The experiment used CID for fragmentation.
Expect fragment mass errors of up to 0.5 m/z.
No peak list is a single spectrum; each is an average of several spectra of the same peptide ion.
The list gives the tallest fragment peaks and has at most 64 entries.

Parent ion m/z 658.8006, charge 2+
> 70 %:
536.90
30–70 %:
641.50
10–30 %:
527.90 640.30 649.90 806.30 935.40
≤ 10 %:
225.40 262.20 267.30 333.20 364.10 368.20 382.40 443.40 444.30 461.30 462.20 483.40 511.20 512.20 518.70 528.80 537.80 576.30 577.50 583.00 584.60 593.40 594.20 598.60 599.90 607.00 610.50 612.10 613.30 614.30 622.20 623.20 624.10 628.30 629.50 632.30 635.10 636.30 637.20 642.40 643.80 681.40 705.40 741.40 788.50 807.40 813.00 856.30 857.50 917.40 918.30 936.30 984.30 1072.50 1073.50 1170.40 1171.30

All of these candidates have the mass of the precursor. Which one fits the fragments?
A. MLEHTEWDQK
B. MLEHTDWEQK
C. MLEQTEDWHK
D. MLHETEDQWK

Result: D, MLHETEDQWK. Count the b and y ions that match: 10 for A, 9 for B, 4 for C and 16 for D.

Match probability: 0.99
Interpreted peaks:
- y2, 333.20
- b3-H2O, 364.10
- y3-NH3, 444.30
- y3, 461.30
- y3 iso1, 462.20
- b4, 511.20
- b4 iso1, 512.20
- y8-H2O(2+), 527.90
- y8(2+), 536.90
- y4, 576.30
- y9(2+), 593.40
- b5, 612.10
- precursor-H2O(2+), 649.90
- y5, 705.40
- b6, 741.40
- y6, 806.30
- y6 iso1, 807.40
- b7, 856.30
- y7-H2O, 917.40
- y7, 935.40
- y7 iso1, 936.30
- b8, 984.30
- y8, 1072.50
- y8 iso1, 1073.50
- b9, 1170.40
- b9 iso1, 1171.30